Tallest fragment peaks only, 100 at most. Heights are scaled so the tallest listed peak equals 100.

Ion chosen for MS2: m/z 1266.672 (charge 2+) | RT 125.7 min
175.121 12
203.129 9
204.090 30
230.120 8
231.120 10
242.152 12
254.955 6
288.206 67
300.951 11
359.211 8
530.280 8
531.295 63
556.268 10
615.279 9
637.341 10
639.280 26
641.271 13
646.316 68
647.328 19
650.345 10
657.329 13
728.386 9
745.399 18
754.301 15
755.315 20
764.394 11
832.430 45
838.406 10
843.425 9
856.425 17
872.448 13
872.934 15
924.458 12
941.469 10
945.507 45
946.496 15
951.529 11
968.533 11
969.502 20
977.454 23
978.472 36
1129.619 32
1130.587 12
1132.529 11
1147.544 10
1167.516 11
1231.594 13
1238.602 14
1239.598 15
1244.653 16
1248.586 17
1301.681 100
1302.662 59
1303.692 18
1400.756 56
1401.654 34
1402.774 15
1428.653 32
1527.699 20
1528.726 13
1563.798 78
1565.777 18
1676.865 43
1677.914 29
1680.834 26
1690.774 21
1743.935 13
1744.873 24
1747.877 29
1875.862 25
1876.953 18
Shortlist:
1. GLAADQTQALYVGDAILSVN(deam)GADLR (confidence 99%)
Precursor neutral mass: 2531.329 Da
Peak assignments:
y1: 175.121
b3: 242.152
y2: 288.206
y5: 531.295
b6: 556.268
y6: 646.316
b7: 657.329
y7: 745.399
y8: 832.430
b9-H2O: 838.406
b9: 856.425
y9: 945.507
b10: 969.502
y11: 1129.619
y12: 1244.653
y13: 1301.681
y14: 1400.756
y15: 1563.798
y16: 1676.865

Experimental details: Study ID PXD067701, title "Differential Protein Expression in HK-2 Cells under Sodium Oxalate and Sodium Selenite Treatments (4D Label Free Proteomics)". The sample comes from Homo sapiens. Experimental condition: strain: HK-2; material: cells. Proteolysis was carried out with trypsin. Instrument: Q Exactive, HCD.